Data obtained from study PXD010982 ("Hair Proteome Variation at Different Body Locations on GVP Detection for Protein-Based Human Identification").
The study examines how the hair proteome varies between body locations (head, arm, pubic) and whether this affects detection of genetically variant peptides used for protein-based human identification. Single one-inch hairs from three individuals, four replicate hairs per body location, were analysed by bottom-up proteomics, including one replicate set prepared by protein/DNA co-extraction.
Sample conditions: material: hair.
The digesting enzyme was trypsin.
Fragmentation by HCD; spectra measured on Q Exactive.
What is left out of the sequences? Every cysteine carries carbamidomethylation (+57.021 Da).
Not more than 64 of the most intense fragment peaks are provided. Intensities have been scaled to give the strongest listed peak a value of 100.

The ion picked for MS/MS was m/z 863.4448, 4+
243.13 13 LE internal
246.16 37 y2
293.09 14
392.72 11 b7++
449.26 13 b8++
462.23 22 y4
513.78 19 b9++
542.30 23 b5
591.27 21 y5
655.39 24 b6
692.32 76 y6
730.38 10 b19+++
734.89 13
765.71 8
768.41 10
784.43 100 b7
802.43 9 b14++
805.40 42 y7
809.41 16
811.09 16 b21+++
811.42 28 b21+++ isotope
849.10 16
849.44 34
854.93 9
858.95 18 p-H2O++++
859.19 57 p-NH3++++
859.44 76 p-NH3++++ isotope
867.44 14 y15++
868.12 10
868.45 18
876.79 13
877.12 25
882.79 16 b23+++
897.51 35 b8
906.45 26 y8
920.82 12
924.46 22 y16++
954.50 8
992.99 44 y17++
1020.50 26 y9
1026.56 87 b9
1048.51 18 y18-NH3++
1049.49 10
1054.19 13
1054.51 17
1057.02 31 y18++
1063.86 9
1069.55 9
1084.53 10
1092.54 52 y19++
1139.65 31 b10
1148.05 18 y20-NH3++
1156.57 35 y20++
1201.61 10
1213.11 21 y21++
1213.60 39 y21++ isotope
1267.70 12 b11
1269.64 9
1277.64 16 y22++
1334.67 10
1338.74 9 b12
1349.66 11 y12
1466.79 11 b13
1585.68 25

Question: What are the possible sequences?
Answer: RTVNALEIELQAQHNLRDSLENTLTESEAR (99%)